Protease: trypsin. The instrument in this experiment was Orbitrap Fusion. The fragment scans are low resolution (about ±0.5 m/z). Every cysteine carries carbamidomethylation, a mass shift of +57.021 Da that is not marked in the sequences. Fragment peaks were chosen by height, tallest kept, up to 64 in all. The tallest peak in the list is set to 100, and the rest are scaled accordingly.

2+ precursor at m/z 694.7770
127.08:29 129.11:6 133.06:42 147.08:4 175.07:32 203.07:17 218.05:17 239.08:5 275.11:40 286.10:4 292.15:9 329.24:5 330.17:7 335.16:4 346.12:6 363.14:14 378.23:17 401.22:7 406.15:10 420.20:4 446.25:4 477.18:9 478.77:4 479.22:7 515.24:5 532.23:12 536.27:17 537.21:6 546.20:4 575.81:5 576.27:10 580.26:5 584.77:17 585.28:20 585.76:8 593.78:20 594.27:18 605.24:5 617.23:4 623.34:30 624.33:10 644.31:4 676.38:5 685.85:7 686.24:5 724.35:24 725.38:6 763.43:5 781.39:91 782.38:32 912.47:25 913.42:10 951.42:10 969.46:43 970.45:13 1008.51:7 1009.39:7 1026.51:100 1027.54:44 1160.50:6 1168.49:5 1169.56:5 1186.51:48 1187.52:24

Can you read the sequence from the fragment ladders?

Precursor m/z 694.7770, charge 2+, neutral mass 1387.539 Da.

y ladder, read from the C-terminal end, beginning with water plus a proton (19.018):
y1 147.08: +128.06 = K/Q
y2 218.05: +70.97 = A
y3 378.23: +160.18 = C(+57.02)
y4 479.22: +100.99 = T
y5 536.27: +57.05 = G
y6 623.34: +87.07 = S
y7 724.35: +101.01 = T
y8 781.39: +57.04 = G
y9 912.47: +131.08 = M
y10 969.46: +56.99 = G
y11 1026.51: +57.05 = G
y12 1186.51: +160.00 = C(+57.02)
Last y -> MH+ (whole peptide): 202.04 = a gap that could be A + M, or D + S, or T + T

b ladder, read from the N-terminal end, beginning with a proton (1.007):
b2 203.07: +202.06 = a gap that could be A + M, or D + S, or T + T
b3 363.14: +160.07 = C(+57.02)
b4 420.20: +57.06 = G
b5 477.18: +56.98 = G

Partial sequence: [202.06]CGGMGTSGTCA(K/Q).

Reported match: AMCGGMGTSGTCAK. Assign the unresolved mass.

Gap 202.06 -> AM (202.078)
Total: 1387.535 Da calculated, 1387.539 Da from the precursor.

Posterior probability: 99%
Matched peaks: y1-H2O 129.11; y1 147.08; a2 175.07; b2 203.07; y2 218.05; a3 335.16; b3-NH3 346.12; b3 363.14; y3 378.23; b4 420.20; b5 477.18; y4 479.22; y5 536.27; y5 M+1 537.21; a6 580.26; y12-H2O 2+ 584.77; y12 2+ 593.78; y6-H2O 605.24; y6 623.34; y6 M+1 624.33; prec-H2O 2+ 685.85; y7 724.35; y7 M+1 725.38; y8-H2O 763.43; y8 781.39; y8 M+1 782.38; y9 912.47; y9 M+1 913.42; y10-H2O 951.42; y10 969.46; y10 M+1 970.45; y11-H2O 1008.51; y11 1026.51; y11 M+1 1027.54; y12-H2O 1168.49; y12 1186.51; y12 M+1 1187.52